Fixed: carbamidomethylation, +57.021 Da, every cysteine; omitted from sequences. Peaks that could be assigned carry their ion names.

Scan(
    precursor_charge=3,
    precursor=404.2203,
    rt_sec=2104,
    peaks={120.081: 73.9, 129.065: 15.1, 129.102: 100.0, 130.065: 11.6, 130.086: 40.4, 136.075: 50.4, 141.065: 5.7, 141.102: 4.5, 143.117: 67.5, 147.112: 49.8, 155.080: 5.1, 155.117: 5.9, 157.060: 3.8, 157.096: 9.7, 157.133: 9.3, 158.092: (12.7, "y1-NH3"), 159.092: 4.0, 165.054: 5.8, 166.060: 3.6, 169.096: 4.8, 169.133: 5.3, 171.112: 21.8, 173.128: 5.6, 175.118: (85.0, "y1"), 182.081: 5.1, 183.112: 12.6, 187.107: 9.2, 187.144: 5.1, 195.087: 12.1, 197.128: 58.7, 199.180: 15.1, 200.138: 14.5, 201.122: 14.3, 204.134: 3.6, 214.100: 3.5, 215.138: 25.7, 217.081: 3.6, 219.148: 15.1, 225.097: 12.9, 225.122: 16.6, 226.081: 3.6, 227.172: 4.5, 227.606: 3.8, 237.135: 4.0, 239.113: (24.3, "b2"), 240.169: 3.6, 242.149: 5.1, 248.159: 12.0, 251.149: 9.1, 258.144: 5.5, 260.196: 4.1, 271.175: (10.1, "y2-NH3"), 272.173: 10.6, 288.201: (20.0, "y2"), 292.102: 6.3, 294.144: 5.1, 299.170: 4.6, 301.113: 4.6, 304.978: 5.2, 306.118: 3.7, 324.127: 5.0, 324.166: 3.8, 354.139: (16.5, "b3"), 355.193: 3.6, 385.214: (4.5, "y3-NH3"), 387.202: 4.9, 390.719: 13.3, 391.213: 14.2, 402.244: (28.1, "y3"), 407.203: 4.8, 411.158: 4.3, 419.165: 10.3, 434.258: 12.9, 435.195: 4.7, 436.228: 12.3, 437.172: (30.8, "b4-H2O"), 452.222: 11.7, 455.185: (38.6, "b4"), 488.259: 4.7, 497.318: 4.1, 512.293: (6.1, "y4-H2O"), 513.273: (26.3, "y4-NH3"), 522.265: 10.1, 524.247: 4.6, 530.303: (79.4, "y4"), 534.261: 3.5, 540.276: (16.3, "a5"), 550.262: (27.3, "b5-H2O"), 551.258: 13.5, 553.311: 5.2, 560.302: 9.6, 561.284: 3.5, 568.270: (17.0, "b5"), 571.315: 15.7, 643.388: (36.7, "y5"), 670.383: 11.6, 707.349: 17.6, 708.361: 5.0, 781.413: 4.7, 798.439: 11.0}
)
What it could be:
1. HTDTIIQNIR	99%
Calculated monoisotopic mass: 1209.6466 Da
Explained intensity: 31%
Cleavages seen: 8 of 9
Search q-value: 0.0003
From protein: Kelch-like protein 15 (Klhl15, A2AAX3)
Location: 214-223
Protein's organism: Mus musculus
Measured neutral mass: 1209.639 Da
Probable second peptide in the scan: ELGIQVHSVTK/3 at m/z 404.23, with y1 147.112, y2 248.159, y4 434.258, y5 571.315, y6 670.383, y7 798.439

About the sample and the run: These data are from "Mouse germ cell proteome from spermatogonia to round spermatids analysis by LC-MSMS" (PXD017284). Species of origin: Mus musculus. Experimental condition: material: male germ cells; fraction: fraction 2. Proteins were proteolysed with trypsin. The fragmentation method was HCD, and the measurements were made on Q Exactive HF.